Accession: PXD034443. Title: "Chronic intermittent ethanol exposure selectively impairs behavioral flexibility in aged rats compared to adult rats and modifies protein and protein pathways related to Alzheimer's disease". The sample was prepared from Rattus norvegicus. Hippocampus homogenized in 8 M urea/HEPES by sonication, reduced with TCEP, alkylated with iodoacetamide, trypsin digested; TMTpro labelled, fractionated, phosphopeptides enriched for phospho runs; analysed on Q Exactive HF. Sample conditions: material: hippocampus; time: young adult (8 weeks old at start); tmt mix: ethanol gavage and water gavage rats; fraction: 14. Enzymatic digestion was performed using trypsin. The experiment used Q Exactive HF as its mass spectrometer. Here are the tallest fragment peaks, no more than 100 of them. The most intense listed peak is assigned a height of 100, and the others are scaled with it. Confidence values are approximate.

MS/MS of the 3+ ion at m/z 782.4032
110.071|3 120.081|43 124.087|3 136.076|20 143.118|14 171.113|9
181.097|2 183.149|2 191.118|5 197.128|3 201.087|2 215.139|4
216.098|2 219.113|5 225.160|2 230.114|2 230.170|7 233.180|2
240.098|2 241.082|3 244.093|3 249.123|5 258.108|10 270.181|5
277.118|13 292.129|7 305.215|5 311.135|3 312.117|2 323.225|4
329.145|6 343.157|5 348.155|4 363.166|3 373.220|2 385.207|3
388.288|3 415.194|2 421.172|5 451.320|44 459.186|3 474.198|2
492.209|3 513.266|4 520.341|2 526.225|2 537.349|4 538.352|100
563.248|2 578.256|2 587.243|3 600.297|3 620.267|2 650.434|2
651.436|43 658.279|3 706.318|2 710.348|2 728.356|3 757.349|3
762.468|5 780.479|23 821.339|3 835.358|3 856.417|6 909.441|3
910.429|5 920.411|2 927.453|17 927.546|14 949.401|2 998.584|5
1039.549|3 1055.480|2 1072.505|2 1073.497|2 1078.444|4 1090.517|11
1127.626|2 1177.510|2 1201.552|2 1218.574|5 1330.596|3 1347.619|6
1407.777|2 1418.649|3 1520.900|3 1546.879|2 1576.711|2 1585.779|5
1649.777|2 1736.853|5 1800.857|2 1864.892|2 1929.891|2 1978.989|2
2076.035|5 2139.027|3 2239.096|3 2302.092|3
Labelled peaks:
* 538.352 = y2
* 451.320 = y1
* 651.436 = y3
* 120.081 = immonium F
* 780.479 = y4
* 136.076 = immonium Y
* 927.453 = b9
* 927.546 = y5
* 143.118 = a2
* 277.118 = int. FE
* 1090.517 = b10
* 258.108 = int. QE
* 171.113 = b2
* 292.129 = int. YQ
* 1347.619 = b12
* 329.145 = int. QEA
* 856.417 = b8
* 191.118 = int. AF-CO
* 249.123 = int. FE-CO
* 762.468 = y4-H2O
* 270.181 = b3
* 421.172 = int. YQE
* 305.215 = tag ion
* 1218.574 = b11
* 2076.035 = y15
* 910.429 = b9-NH3
* 219.113 = int. AF
* 998.584 = y6
* 513.266 = b5
* 348.155 = int. EAF
* 311.135 = int. QEA-H2O
* 244.093 = int. DQ
* 492.209 = int. AYQE
* 600.297 = b6
* 385.207 = b4
* 459.186 = int. DQSQ
* 728.356 = b7
* 1418.649 = b13
* 363.166 = int. QAY
* 909.441 = b9-H2O
* 1330.596 = b12-NH3
* 1073.497 = b10-NH3
* 1127.626 = y7
* 415.194 = int. SQQA
* 240.098 = int. QE-H2O
* 710.348 = b7-H2O
* 201.087 = int. EA
* 520.341 = y2-H2O
* 1072.505 = b10-H2O
* 216.098 = int. QS
* 230.114 = int. QE-CO
* 1201.552 = b11-NH3
Possible peptides:
#1 GIVDQSQQAYQEAFEISK[TMTpro] | firm, 99%
PTMs: a TMTpro tag on K18 | Monoisotopic mass: 2344.1871 Da | Error: +0.3 ppm | Intensity explained: 79% | Cleavages seen: 16 of 17 | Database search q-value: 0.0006 | Protein: 14-3-3 protein zeta/delta (Ywhaz, P63102) | Taxon: Rattus norvegicus | Observed mass: 2344.188 Da